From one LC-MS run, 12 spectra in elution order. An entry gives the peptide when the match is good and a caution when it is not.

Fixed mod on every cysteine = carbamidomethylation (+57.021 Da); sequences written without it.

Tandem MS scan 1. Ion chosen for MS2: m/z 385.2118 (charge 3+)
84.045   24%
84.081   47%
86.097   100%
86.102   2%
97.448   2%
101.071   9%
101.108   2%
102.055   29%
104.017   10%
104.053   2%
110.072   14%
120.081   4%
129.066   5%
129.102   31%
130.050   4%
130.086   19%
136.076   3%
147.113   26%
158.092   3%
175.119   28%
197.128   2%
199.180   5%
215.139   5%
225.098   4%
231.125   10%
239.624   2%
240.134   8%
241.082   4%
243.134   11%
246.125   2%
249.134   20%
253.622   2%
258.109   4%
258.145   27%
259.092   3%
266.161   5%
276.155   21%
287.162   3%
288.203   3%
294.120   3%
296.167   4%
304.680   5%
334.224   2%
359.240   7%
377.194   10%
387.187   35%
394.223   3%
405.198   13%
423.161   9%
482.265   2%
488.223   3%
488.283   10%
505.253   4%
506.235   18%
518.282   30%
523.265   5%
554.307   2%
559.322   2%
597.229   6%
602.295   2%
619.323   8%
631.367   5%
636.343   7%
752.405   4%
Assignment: KHQQ[Deamidated]LLEEK (0.80); alternatively KHQ[Deamidated]QLLEEK (0.20)
Annotation for the first candidate:
- 84.045: immonium E-H2O
- 84.081: immonium K-NH3
- 86.097: immonium L/I
- 101.071: immonium Q
- 101.108: a1
- 102.055: immonium E
- 110.072: immonium H
- 129.102: y1-H2O
- 130.086: y1-NH3
- 147.113: y1
- 215.139: Q[Deamidated]L-CO internal
- 241.082: EE-H2O internal
- 243.134: Q[Deamidated]L internal
- 249.134: b2-NH3
- 253.622: b4-NH3++
- 258.109: QQ[Deamidated] internal
- 258.145: y2-H2O
- 259.092: EE internal
- 266.161: b2
- 276.155: y2
- 377.194: b3-NH3
- 387.187: y3-H2O
- 394.223: b3
- 405.198: y3
- 505.253: b4-H2O
- 506.235: b4-NH3
- 518.282: y4
- 523.265: b4
- 619.323: b5-NH3
- 631.367: y5
- 636.343: b5

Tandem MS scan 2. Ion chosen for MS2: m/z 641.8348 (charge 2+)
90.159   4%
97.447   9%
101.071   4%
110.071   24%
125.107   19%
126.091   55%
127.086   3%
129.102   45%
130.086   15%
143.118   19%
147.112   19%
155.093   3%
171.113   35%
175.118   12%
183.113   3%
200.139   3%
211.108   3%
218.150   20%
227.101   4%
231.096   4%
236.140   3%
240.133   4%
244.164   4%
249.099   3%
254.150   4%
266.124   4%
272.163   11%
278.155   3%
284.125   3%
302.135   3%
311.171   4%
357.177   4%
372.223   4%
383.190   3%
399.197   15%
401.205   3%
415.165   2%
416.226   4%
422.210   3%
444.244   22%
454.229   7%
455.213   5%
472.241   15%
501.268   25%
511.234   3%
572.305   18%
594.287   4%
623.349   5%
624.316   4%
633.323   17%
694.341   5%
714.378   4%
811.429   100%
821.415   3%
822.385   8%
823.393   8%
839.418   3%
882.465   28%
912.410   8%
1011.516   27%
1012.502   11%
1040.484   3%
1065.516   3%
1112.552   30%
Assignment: [Acetyl]-KTEAPAAAGPEAK (0.90)
Annotation:
- 129.102: y1-H2O
- 130.086: y1-NH3
- 143.118: a1
- 147.112: y1
- 171.113: b1
- 200.139: y2-H2O
- 218.150: y2
- 227.101: PE internal
- 231.096: TE internal
- 240.133: APA internal
- 244.164: a2
- 254.150: b2-H2O
- 272.163: b2
- 284.125: GPE internal
- 302.135: TEA internal
- 311.171: APAA internal
- 383.190: b3-H2O
- 401.205: b3
- 444.244: y4
- 454.229: b4-H2O
- 455.213: b4-NH3
- 472.241: b4
- 501.268: y5
- 572.305: y6
- 633.323: parent-NH3++
- 694.341: b7-NH3
- 714.378: y8
- 811.429: y9
- 821.415: b9-H2O
- 822.385: b9-NH3
- 823.393: b9-NH3 M+1
- 839.418: b9
- 882.465: y10
- 1011.516: y11
- 1065.516: b11
- 1112.552: y12

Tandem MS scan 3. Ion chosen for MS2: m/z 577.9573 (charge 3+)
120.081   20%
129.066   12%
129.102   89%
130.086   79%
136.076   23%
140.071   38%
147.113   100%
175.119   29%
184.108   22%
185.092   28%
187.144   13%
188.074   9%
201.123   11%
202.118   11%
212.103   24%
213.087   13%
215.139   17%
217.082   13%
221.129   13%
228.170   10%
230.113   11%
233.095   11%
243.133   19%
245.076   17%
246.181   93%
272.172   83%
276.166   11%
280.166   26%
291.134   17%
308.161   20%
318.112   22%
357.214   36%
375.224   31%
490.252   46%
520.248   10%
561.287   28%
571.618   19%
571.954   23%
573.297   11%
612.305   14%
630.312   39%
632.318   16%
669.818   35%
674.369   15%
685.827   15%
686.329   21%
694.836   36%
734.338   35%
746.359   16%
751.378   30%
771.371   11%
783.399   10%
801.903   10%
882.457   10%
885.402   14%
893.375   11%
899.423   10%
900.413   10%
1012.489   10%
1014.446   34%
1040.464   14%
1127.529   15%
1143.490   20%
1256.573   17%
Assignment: KLMHSSSLTNSCIPR as its M+1 isotope (0.75)
Annotation:
- 175.119: y1
- 272.172: y2
- 571.618: parent-H2O+++
- 571.954: parent-NH3+++
- 632.318: y5
- 746.359: y6
- 771.371: b7
- 801.903: y14++

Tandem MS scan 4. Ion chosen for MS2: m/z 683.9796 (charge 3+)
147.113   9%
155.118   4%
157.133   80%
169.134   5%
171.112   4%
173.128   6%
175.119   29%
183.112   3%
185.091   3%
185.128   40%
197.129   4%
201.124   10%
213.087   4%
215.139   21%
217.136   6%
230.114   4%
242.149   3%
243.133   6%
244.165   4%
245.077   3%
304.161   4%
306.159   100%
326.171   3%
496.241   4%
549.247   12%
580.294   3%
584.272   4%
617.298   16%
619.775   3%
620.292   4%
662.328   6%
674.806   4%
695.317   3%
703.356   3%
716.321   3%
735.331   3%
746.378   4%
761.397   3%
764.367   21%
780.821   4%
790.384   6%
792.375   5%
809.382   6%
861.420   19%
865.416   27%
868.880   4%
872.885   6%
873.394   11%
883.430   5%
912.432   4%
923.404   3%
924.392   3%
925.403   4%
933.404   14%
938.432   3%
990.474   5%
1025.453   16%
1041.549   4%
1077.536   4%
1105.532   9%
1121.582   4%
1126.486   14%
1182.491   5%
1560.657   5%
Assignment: ALEDETKNHEAQIQDMR and a sodium ion in place of a proton (+21.982 Da), position not fixed by the fragments (0.90)
Annotation:
- 157.133: a2
- 175.119: y1
- 185.128: b2
- 215.139: LE-CO internal
- 242.149: QI internal
- 243.133: LE internal
- 306.159: y2
- 549.247: y4
- 662.328: y5
- 790.384: y6
- 861.420: y7
- 868.880: y14++
- 872.885: b15++
- 923.404: b8
- 924.392: y15-H2O++
- 933.404: y15++
- 990.474: y8

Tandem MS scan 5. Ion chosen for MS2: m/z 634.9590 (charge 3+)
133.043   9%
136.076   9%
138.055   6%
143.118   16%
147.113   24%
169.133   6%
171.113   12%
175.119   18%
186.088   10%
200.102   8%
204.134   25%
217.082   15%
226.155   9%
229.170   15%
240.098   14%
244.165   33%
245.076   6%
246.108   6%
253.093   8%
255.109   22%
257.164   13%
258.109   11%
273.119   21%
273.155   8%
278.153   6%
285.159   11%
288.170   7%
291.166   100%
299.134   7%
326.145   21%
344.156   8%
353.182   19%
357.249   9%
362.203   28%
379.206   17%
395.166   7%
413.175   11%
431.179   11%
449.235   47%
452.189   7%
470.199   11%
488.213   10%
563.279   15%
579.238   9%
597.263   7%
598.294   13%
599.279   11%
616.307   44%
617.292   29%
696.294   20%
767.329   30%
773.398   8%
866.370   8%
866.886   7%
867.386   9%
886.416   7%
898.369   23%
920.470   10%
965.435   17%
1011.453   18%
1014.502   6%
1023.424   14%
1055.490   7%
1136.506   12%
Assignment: VASGSDLHLTDIDSDSN[Deamidated]R (0.40)
Annotation:
- 143.118: a2
- 171.113: b2
- 175.119: y1
- 273.119: y2-NH3
- 579.238: y5
- 866.886: y16++
- 867.386: y16++ M+1
- 1023.424: y9
- 1136.506: y10

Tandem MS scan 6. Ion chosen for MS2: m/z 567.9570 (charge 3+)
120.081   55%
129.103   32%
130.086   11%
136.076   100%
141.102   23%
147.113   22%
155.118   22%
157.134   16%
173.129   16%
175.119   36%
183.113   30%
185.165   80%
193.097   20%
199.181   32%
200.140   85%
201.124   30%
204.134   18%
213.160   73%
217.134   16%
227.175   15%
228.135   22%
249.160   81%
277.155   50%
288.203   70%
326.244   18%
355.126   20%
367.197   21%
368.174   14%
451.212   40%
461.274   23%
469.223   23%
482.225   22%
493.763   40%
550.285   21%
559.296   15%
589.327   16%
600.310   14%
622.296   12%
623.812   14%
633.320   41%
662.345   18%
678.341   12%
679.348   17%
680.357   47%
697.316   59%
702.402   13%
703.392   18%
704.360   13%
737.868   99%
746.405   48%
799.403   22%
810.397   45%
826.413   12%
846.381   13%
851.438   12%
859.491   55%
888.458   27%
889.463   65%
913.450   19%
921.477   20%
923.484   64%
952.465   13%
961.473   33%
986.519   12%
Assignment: NLDIERPTYTN[Ammonia-loss]LNR (0.35); alternatively NLDIERPTYTNLN[Ammonia-loss]R (0.35)
Annotation for the first candidate:
- 136.076: immonium Y
- 175.119: y1
- 200.140: a2
- 228.135: b2
- 550.285: y9-H2O++
- 559.296: y9++
- 600.310: y5
- 623.812: y10++
- 680.357: y11++
- 737.868: y12++
- 851.438: parent++
- 921.477: b8-H2O
- 961.473: y8

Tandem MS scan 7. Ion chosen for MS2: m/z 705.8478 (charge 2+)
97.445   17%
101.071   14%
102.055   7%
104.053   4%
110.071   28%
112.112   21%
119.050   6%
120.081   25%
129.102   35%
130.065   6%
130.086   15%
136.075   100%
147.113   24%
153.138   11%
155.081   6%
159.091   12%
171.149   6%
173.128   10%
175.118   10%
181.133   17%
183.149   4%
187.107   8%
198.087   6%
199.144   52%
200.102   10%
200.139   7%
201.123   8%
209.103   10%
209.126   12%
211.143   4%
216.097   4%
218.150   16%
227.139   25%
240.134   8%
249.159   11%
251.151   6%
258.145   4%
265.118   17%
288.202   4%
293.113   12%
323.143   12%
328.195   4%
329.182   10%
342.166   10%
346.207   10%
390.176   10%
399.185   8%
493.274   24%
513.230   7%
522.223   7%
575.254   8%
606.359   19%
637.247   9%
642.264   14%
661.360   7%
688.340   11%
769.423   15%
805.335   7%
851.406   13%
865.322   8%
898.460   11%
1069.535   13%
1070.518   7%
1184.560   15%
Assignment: [Delta:H(2)C(2)]-LSDGNEYLFQAK (0.90)
Annotation:
- 101.071: immonium Q
- 102.055: immonium E
- 112.112: a1
- 120.081: immonium F
- 129.102: y1-H2O
- 130.086: y1-NH3
- 136.075: immonium Y
- 147.113: y1
- 199.144: a2
- 200.102: QA internal
- 200.139: y2-H2O
- 201.123: y2-NH3
- 209.126: b2-H2O
- 218.150: y2
- 227.139: b2
- 265.118: EY-CO internal
- 293.113: EY internal
- 328.195: y3-H2O
- 329.182: y3-NH3
- 342.166: b3
- 346.207: y3
- 399.185: b4
- 493.274: y4
- 513.230: b5
- 606.359: y5
- 642.264: b6
- 769.423: y6
- 805.335: b7
- 898.460: y7
- 1069.535: y9
- 1184.560: y10

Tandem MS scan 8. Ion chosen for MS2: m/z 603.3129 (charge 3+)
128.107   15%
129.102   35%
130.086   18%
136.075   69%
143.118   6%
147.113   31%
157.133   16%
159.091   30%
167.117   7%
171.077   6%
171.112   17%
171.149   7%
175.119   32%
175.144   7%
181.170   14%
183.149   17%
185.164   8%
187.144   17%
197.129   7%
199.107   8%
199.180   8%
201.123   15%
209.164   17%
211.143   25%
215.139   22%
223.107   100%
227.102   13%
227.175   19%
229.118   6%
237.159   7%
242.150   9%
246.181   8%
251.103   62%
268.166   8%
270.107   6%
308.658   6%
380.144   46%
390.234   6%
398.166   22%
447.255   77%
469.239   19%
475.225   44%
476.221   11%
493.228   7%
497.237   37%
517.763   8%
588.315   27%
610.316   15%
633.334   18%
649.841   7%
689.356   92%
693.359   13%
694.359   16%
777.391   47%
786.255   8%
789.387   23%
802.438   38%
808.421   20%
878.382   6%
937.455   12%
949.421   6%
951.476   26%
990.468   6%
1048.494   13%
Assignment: GSSGSRLGSGGSISVSQQR as its M+1 isotope (0.35); alternatively KEPQPEPSPSPRGMAAK as its M+1 isotope (0.10)
Annotation for the first candidate:
- 175.119: y1
- 789.387: b9
- 990.468: b12

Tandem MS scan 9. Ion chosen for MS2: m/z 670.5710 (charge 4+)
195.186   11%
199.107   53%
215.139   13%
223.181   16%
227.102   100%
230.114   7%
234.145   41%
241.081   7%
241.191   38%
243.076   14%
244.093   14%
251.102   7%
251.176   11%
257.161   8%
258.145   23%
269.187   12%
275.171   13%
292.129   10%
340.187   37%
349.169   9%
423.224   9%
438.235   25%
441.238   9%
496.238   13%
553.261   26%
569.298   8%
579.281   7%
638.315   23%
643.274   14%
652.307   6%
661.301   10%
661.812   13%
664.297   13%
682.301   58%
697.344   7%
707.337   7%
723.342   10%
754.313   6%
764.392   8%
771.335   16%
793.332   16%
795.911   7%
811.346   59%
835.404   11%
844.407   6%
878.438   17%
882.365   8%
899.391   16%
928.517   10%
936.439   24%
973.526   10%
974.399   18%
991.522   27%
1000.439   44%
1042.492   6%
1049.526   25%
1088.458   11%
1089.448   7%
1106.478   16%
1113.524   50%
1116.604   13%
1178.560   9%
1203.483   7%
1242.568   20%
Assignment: [Carbamyl]-LLTQHENIKNEIDNYEEDYQK (0.40)
Annotation:
- 257.161: y2-H2O
- 258.145: y2-NH3
- 275.171: y2
- 438.235: y3
- 553.261: y4
- 569.298: b14+++
- 664.297: y5-H2O
- 682.301: y5
- 771.335: y12-H2O++
- 793.332: y6-H2O
- 811.346: y6
- 974.399: y7
- 1088.458: y8
- 1203.483: y9

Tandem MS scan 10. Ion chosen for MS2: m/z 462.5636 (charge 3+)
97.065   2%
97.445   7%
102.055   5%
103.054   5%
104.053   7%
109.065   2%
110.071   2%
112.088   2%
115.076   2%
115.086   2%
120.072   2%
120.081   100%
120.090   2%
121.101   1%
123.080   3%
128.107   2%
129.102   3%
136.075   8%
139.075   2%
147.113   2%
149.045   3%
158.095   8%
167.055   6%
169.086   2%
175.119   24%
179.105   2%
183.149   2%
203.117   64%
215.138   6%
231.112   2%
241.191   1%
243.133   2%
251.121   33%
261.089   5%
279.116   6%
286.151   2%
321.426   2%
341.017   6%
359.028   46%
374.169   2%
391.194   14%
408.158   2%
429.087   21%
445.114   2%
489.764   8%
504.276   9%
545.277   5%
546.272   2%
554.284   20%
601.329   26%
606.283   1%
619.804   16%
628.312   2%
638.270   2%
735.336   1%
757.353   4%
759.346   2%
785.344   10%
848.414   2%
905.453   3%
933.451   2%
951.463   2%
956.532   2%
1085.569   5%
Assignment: FMELLEPLSER with a sodium ion in place of a proton (+21.982 Da) (unlocalised) (0.90)
Annotation:
- 102.055: immonium E
- 104.053: immonium M
- 112.088: immonium R-NH3
- 120.081: immonium F
- 175.119: y1
- 215.138: EL-CO internal
- 243.133: EL internal
- 251.121: a2
- 261.089: ME internal
- 279.116: b2
- 286.151: y2-H2O
- 374.169: y3-NH3
- 391.194: y3
- 408.158: b3
- 489.764: y8++
- 504.276: y4
- 545.277: y9-H2O++
- 554.284: y9++
- 601.329: y5
- 619.804: y10++
- 757.353: a6
- 785.344: b6
- 848.414: y7-NH3

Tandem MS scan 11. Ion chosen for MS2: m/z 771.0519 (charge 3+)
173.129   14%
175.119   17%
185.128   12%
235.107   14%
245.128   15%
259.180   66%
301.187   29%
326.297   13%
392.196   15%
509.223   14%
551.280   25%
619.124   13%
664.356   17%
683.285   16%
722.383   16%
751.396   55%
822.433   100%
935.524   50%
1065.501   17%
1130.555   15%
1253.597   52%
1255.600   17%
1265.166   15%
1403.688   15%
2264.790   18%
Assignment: IASFFGNNVDYFIASLSYGPK as its M+1 isotope (0.85)
Annotation:
- 185.128: b2
- 235.107: SF internal
- 301.187: y3
- 551.280: y5
- 751.396: y7
- 822.433: y8
- 935.524: y9
- 1065.501: b10

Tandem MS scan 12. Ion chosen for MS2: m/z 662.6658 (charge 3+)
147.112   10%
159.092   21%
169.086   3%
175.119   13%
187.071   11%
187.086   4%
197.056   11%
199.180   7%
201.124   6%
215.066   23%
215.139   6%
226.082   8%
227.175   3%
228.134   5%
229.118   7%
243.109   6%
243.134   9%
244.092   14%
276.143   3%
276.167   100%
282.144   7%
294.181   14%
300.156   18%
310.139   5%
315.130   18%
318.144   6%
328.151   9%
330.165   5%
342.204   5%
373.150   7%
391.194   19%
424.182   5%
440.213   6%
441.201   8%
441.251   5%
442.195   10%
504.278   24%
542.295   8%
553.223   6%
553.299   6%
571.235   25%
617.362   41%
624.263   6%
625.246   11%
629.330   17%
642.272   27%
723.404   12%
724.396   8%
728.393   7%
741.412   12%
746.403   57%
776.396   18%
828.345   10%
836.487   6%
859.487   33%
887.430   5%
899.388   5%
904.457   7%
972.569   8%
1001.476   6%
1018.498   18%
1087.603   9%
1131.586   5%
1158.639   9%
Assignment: [Acetyl]-DGLNEAWADLLELIDTR (0.70)
Annotation:
- 159.092: immonium W
- 175.119: y1
- 187.071: a2
- 197.056: b2-H2O
- 199.180: LL-CO internal
- 201.124: DL-CO internal
- 215.066: b2
- 215.139: LE-CO internal
- 226.082: NE-H2O internal
- 227.175: LL internal
- 228.134: LN internal
- 229.118: DL internal
- 243.134: LE internal
- 244.092: NE internal
- 276.167: y2
- 300.156: a3
- 310.139: b3-H2O
- 315.130: NEA internal
- 328.151: b3
- 330.165: IDT internal
- 342.204: DLL internal
- 373.150: WAD internal
- 391.194: y3
- 424.182: b4-H2O
- 442.195: b4
- 504.278: y4
- 553.223: b5-H2O
- 571.235: b5
- 617.362: y5
- 624.263: b6-H2O
- 625.246: b6-NH3
- 642.272: b6
- 728.393: y6-H2O
- 746.403: y6
- 828.345: b7
- 859.487: y7
- 899.388: b8
- 972.569: y8
- 1087.603: y9
- 1158.639: y10

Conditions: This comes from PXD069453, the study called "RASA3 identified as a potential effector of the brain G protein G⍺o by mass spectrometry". Taxon: Mus musculus. Whole brain lysate pretreated with GDP or GTPγS; anti-Gαo or control IgG crosslinked-bead IP; short SDS-PAGE gel plug, in-gel trypsin digestion; nanoACQUITY UPLC C18, Q Exactive Plus DDA HCD. Sample conditions: material: whole brain lysate immunoprecipitate; treatment: anti-Gαo IP, GDP; dose: 100 µM nucleotide; extract: gel plug in-gel tryptic digest. The peptides result from digestion with trypsin. Note that the data were acquired on Q Exactive Plus with HCD fragmentation.